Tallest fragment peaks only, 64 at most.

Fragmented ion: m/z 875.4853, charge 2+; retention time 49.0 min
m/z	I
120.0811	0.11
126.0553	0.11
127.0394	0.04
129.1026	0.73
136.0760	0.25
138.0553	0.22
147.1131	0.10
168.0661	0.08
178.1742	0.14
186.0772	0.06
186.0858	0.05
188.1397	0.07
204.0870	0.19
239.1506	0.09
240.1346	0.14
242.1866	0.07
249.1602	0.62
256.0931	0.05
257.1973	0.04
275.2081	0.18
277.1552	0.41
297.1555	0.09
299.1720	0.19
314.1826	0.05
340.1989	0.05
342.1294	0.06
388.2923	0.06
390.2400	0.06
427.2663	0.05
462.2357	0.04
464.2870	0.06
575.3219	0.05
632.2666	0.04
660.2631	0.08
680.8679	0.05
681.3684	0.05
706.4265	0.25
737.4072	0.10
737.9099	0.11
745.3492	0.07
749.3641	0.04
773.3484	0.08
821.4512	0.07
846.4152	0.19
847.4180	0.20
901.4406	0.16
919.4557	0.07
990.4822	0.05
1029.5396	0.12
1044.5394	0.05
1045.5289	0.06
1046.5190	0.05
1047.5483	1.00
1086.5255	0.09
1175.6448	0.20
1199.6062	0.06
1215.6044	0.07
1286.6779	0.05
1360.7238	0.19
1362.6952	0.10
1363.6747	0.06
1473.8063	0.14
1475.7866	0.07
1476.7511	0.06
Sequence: YILGQKPEDGGGFLKK
ID confidence: near certain
Monoisotopic mass: 1748.9461 Da
Precursor error: +5.7 ppm
Explained intensity: 65%
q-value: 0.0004
Order not fixed by the main ion series: Y1-I2, G4-Q5, P7-E8
Peak annotations:
y1	147.1131
y2	275.2081
y3	388.2923
y7	706.4265
y8	821.4512
y10	1047.5483
y11	1175.6448
y13	1360.7238
y13++	680.8679
y14	1473.8063
y14++	737.4072
b2	277.1552
b3	390.2400
b5	575.3219
b9	1044.5394
b12	1215.6044
y1-H2O	129.1026
y2-H2O	257.1973
y10-H2O	1029.5396
y12-NH3	1286.6779
a2	249.1602
internal GQ	186.0858
internal LK	242.1866
internal LGQ	299.1720
internal GQK	314.1826
internal PED	342.1294
internal LGQK	427.2663
Imm-F	120.0811
Imm-Y	136.0760
y13++ isotope	681.3684
y14++ isotope	737.9099

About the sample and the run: Enzyme used for proteolysis: trypsin. Acquired on Orbitrap Fusion Lumos with HCD.